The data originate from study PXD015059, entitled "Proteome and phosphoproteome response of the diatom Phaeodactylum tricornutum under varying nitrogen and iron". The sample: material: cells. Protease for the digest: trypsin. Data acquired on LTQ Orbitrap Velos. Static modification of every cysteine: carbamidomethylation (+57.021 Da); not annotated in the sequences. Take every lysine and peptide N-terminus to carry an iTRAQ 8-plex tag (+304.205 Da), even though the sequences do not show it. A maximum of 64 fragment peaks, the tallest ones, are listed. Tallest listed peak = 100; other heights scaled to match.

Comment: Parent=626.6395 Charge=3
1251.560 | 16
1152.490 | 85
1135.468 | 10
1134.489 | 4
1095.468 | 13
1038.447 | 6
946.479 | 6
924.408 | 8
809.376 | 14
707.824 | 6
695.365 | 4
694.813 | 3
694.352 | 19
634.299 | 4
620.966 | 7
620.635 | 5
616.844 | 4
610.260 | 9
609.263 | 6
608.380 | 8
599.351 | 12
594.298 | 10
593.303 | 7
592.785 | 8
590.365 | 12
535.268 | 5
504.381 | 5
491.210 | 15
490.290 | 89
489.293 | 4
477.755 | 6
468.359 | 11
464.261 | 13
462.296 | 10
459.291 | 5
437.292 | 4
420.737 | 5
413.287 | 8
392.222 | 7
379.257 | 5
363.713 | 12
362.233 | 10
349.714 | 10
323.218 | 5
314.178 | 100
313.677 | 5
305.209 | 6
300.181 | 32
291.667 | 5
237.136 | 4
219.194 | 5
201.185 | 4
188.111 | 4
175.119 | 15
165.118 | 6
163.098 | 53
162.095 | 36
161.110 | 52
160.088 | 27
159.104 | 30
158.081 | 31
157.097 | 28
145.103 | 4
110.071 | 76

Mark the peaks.
314.178 → b3++
490.290 → b2+
1152.490 → y11+
110.071 → immonium H
157.097 → internal VG
694.352 → y6+
1251.560 → y12+
175.119 → y1+
809.376 → y7+
464.261 → y4+
1095.468 → y10+
363.713 → b4++
599.351 → a3+
462.296 → a2+
362.233 → b1+
1135.468 → y11-NH3+
592.785 → b9++
924.408 → y8+
392.222 → b5++
593.303 → y5+
620.966 → prec-NH3+++
707.824 → b11++
1038.447 → y9+
477.755 → b7++
420.737 → b6++
620.635 → prec-H2O+++
535.268 → b8++
634.299 → b10-H2O++
1134.489 → y11-H2O+
237.136 → internal HV
694.813 → y13++

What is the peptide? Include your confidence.
GQHVGGNDDTQ(deam)AAFR
Certainty: 0.99

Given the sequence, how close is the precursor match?
The deviation from the calculated m/z of 626.6396 is -0.2 ppm.